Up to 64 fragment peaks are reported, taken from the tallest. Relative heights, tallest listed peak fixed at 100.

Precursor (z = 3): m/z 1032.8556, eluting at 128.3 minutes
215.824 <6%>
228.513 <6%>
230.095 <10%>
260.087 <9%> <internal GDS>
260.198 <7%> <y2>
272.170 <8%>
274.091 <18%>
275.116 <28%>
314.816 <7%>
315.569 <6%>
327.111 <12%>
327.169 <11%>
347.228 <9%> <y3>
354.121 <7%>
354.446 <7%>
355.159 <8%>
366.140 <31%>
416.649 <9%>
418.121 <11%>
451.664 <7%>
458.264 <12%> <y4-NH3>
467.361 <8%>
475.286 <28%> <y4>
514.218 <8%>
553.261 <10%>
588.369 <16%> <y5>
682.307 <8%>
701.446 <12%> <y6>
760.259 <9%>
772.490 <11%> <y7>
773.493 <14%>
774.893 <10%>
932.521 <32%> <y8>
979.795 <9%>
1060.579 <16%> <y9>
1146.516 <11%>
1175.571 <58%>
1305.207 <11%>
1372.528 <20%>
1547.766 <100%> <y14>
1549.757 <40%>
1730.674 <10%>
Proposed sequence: KGDPGYPGPAGPKGNRGDSIDQC(cam)ALIQSIK - probable
Formula: C132H214N40O44S; Calculated mass: 3095.5458 Da; Explained intensity: 37%; Bond coverage: 9 of 29; Organism: Homo sapiens; Neutral mass: 3095.545 Da; Residues the ladder does not order: K1-R16, G17-D21, I29-K30

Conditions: The sample was sourced from Homo sapiens. Experimental condition: material: omental adipose tissue; method: label-free, Q Exactive. The method of fragmentation was HCD.